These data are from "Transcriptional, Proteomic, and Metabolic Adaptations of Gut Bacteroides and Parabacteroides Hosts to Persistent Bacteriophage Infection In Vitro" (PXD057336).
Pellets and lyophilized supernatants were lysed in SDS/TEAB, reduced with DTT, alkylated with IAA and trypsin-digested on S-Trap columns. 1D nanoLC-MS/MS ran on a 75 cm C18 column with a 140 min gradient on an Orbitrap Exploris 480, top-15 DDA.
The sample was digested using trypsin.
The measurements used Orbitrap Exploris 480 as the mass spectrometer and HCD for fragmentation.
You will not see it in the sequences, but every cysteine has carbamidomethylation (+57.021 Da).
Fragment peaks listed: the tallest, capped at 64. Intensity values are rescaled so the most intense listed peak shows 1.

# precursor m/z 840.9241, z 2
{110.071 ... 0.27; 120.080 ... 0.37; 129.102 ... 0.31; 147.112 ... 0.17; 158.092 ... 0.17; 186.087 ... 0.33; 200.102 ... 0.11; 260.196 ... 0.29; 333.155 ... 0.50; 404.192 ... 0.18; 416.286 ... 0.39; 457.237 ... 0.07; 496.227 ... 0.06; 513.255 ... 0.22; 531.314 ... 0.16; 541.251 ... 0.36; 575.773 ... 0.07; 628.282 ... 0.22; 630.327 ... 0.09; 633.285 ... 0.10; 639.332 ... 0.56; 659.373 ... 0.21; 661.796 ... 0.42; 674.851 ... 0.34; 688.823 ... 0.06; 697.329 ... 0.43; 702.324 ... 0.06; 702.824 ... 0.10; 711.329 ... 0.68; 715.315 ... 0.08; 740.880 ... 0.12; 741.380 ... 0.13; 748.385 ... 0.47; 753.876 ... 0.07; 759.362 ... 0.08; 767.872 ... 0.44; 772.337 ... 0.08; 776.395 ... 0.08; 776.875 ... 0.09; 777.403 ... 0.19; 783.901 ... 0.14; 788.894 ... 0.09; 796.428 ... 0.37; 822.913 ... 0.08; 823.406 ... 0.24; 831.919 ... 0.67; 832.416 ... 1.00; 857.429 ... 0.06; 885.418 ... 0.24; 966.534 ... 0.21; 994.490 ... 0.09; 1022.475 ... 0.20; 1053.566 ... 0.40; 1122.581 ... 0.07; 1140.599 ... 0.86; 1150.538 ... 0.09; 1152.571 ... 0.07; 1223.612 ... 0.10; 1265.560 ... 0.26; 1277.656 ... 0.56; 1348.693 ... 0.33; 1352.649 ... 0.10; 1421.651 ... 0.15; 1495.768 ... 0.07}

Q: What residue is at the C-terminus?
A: Lysine (K)

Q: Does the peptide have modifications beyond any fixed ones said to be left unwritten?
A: No, none.

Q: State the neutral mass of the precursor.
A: Multiplying (m/z − 1.00728) by 2 gives a neutral mass of 1679.834 Da.

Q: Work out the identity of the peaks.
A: y1 +K at 147.112, y2 +L at 260.196, y4 +GV at 416.286, y5 +D at 531.314, y6 +Q at 659.373, y7 +H at 796.428, y9 +GI at 966.534, y10 +S at 1053.566, y11 +S at 1140.599, y12 +H at 1277.656, y12(2+) at 639.332, y13 +A at 1348.693, y13(2+) at 674.851, y14 +F at 1495.768, y14(2+) at 748.385, y15(2+) +A at 783.901, b2 +NA at 186.087, b3 +F at 333.155, b4 +A at 404.192, b5 +H at 541.251, b6 +S at 628.282, b7 +S at 715.315, b8 +G at 772.337, b9 +I at 885.418, b10 +H at 1022.475, b11 +Q at 1150.538, b11(2+) at 575.773, b12 +D at 1265.560, b12(2+) at 633.285, b13(2+) +G at 661.796, b14 +V at 1421.651, b14(2+) at 711.329, b15(2+) +L at 767.872, y1-H2O at 129.102, y11-H2O at 1122.581, y12-H2O(2+) at 630.327, b14-H2O(2+) at 702.324, b15-NH3(2+) at 759.362, a2 at 158.092, a5 at 513.255, a9 at 857.429, a10 at 994.490, prec-H2O(2+) at 831.919, prec-NH3(2+) at 832.416, imm H at 110.071, imm F at 120.080, b14-H2O(2+)+i at 702.824

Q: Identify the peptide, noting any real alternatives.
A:
1. NAFAHSSGIHQDGVLK 0.99

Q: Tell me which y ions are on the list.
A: y1, y2, y4, y5, y6, y7, y9, y10, y11, y12, y13, y14 and y15.

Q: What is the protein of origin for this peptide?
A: 2-isopropylmalate synthase (leuA, A6LDN1, Parabacteroides distasonis), residues 290 to 305; the same sequence is also encoded elsewhere (other genes: 3).

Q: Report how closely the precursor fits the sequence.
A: m/z (calc) = 840.9263; error = -2.6 ppm.

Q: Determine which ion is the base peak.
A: The m/z 832.416 peak is prec-NH3(2+), meaning the whole peptide after loss of ammonia.